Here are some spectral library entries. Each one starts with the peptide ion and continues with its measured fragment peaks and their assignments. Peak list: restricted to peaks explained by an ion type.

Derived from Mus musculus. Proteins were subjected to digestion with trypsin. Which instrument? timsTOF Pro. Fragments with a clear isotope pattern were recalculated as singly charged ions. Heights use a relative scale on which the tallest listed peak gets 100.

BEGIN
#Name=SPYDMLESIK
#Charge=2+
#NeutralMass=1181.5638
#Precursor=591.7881
Product m/z;rel. int.;ion
1182.574;66;precursor
1095.541;100;y9
998.483;48;y8
923.385;8;b8
905.370;8;b8-H2O
835.436;57;y7
817.427;6;y7-H2O
720.394;40;y6
589.354;10;y5
582.776;23;precursor-H2O^2
499.751;13;y8^2
463.184;25;b4
376.149;13;int PYD
347.224;13;y3
END
Reliability: 0.99